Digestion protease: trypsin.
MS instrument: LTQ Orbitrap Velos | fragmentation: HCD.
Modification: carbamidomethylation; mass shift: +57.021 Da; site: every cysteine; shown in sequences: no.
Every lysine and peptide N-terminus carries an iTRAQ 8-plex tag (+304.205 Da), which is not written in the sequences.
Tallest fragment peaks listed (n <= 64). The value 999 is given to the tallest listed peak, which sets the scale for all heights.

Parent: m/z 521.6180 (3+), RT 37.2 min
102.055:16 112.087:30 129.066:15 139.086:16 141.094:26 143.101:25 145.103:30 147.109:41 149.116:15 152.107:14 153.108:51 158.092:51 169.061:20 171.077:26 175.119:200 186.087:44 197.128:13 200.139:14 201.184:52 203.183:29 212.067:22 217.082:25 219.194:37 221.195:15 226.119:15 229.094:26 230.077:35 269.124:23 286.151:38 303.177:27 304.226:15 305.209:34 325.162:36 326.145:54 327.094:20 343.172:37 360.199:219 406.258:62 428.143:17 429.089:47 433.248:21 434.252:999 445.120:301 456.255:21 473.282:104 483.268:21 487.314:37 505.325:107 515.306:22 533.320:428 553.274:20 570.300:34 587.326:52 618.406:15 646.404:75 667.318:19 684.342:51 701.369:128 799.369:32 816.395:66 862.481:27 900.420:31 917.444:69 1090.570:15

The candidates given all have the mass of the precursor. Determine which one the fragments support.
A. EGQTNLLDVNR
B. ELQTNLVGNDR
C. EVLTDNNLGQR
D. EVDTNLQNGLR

C - EVLTDNNLGQR. Matched b and y ion counts: 2 for A, 2 for B, 13 for C and 4 for D.

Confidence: 0.99
Peak labels: b1 434.252, b2 533.320, y3 360.199, y1 175.119, y6 701.369, a2 505.325, y4 473.282, b3 646.404, y8 917.444, y7 816.395, a1 406.258, y5 587.326, y6-NH3 684.342, y1-NH3 158.092, int(GQ) 186.087, y2-NH3 286.151, y3-NH3 343.172, int(DN) 230.077, y5-NH3 570.300, tag ion 305.209, y7-NH3 799.369, y8-NH3 900.420, imm. R-NH3 112.087, y2 303.177, b5 862.481, int(NN) 229.094, int(TD) 217.082, y4-NH3 456.255, imm. E 102.055, b7 1090.570